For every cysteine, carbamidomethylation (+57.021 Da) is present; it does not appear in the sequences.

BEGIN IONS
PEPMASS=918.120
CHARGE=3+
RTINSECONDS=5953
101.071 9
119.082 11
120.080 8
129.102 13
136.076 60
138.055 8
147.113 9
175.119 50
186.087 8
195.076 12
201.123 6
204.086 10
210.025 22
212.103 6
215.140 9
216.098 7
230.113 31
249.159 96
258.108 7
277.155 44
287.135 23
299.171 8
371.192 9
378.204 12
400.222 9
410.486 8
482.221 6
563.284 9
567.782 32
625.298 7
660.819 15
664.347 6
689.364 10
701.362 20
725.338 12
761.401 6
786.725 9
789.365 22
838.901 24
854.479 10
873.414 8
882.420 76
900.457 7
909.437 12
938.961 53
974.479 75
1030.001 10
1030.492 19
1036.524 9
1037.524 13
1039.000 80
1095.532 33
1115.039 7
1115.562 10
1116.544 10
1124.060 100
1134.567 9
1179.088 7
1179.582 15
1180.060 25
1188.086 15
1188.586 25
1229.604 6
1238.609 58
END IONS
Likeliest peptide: YITQGLEALSVQEADYNRPAAATDR
Conf.: 0.99
Mods: none
Formula: C118H186N34O42
Share of listed intensity explained: 83%
Observed mass: 2751.338 Da
Marked peaks:
| m/z | ion |
|---|---|
| 175.12 | y1+ |
| 701.36 | y7+ |
| 1134.57 | y10+ |
| 567.78 | y10++ |
| 625.30 | y11++ |
| 660.82 | y12++ |
| 725.34 | y13++ |
| 789.37 | y14++ |
| 838.90 | y15++ |
| 882.42 | y16++ |
| 938.96 | y17++ |
| 974.48 | y18++ |
| 1039.00 | y19++ |
| 1095.53 | y20++ |
| 1124.06 | y21++ |
| 1188.09 | y22++ |
| 1238.61 | y23++ |
| 277.16 | b2+ |
| 378.20 | b3+ |
| 563.28 | b5+ |
| 1116.54 | y10-H2O+ |
| 873.41 | y16-H2O++ |
| 1030.00 | y19-H2O++ |
| 1030.49 | y19-NH3++ |
| 1115.04 | y21-H2O++ |
| 1179.09 | y22-H2O++ |
| 1179.58 | y22-NH3++ |
| 1229.60 | y23-H2O++ |
| 249.16 | a2+ |
| 186.09 | QG internal |
| 201.12 | LS internal |
| 212.10 | TQ-H2O internal |
| 215.14 | IT internal |
| 230.11 | TQ internal |
| 258.11 | QE internal |
| 287.14 | TQG internal |
| 299.17 | QGL internal |
| 371.19 | GLEA internal |
| 400.22 | ITQG internal |
| 101.07 | Q immonium |
| 136.08 | Y immonium |
| 1188.59 | y22++ isotope |

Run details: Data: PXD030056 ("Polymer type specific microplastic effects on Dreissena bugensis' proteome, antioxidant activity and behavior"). Origin (species): Dreissena rostriformis bugensis. Recorded for this sample: material: digestive gland. Enzyme: trypsin. Recorded on Q Exactive HF-X.